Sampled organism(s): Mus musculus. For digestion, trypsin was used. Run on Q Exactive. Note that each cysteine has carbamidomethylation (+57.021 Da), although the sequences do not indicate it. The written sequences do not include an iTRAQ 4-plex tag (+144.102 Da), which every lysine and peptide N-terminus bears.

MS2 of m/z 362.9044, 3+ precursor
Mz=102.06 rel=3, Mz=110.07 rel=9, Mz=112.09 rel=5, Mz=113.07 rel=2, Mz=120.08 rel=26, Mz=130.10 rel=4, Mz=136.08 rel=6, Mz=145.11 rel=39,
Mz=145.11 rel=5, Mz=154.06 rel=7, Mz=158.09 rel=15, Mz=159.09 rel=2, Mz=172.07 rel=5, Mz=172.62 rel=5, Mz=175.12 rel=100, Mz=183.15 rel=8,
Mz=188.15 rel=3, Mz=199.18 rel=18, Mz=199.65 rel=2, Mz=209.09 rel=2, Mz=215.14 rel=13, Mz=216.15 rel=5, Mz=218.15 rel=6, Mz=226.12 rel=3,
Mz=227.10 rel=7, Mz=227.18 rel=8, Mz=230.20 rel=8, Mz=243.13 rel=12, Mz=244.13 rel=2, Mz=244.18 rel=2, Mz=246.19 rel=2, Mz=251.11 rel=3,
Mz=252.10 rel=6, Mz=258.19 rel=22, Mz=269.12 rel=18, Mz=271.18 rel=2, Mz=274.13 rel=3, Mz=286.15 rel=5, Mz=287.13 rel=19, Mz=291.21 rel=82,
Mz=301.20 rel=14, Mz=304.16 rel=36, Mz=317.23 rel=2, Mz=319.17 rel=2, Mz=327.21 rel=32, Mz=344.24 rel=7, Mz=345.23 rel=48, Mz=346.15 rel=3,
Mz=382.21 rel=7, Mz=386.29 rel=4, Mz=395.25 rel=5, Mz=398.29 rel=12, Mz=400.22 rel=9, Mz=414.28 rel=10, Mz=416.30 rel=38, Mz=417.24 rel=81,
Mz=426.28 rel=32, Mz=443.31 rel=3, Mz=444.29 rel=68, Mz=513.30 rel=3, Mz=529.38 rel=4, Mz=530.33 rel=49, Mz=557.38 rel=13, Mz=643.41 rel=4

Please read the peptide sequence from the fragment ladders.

A precursor at m/z 362.9044 with charge 3+ means a neutral mass of 1085.691 Da.

In the y series, reading runs from the C-terminus and begins at water plus a proton (19.018):
y1 175.12: +156.10 = R
y2 304.16: +129.04 = E
y3 417.24: +113.08 = L/I
y4 530.33: +113.09 = L/I
y5 643.41: +113.08 = L/I
Between the last y ion and the whole peptide (MH+): 443.29 = a stretch of undetermined residues

b ladder (N-terminus first), start = proton (1.007):
b1 258.19: +257.18 = L/I with the terminal +144.10
b2 345.23: +87.04 = S
b3 444.29: +99.06 = V
b4 557.38: +113.09 = L/I

The spectrum matches LSVLLLER, whose calculated mass is 1085.693 Da. The ladders do not distinguish L from I.

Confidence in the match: 99%
Identified fragments:
102.06 → Imm-E
112.09 → Imm-R-NH3
145.11 → tag ion
158.09 → y1-NH3
175.12 → y1
199.18 → LL-CO internal
215.14 → LE-CO internal
216.15 → LE-CO internal isotope
227.18 → LL internal
230.20 → a1
243.13 → LE internal
258.19 → b1
286.15 → y2-H2O
287.13 → y2-NH3
304.16 → y2
317.23 → a2
327.21 → b2-H2O
345.23 → b2
400.22 → y3-NH3
416.30 → a3
417.24 → y3
426.28 → b3-H2O
444.29 → b3
513.30 → y4-NH3
529.38 → a4
530.33 → y4
557.38 → b4
643.41 → y5